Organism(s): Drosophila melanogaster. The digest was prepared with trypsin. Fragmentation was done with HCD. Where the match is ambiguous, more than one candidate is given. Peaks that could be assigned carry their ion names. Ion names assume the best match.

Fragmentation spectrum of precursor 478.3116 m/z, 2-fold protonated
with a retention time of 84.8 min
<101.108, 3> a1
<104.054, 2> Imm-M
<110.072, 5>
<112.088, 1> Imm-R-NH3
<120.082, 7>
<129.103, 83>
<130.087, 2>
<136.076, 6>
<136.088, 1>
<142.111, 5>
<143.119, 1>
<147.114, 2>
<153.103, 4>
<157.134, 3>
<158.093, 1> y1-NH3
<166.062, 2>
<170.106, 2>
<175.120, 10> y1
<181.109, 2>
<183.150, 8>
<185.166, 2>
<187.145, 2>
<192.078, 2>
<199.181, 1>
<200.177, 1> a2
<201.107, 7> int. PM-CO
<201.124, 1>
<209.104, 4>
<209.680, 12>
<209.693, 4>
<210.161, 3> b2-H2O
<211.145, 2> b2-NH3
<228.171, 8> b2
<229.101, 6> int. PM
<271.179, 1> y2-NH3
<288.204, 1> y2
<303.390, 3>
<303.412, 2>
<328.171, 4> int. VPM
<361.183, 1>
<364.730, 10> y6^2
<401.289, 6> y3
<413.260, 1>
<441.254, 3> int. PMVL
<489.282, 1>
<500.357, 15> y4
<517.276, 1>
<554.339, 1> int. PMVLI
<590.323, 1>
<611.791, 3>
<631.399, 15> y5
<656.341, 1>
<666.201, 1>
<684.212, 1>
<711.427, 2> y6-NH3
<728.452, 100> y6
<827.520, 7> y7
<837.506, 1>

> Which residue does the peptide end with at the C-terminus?
R (arginine).

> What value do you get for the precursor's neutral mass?
The neutral mass is 954.609 Da, from (m/z − 1.00728) × 2.

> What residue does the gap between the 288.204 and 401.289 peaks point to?
Between the peaks lies a gap of 113.085, matching leucine or isoleucine (L/I), for which the residue mass is 113.084.

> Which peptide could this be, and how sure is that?
KVPMVLIR
Estimated confidence: confident, 99%

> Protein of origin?
Su(P) protein (mPges2, O77287), residues 170 to 177.

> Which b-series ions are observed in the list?
b2.

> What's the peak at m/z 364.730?
The annotation at m/z 364.730 is y6^2, which stands for the last 6 residues (PMVLIR), charge 2+.

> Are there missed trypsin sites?
The enzyme failed to cut after K1, giving a count of 1.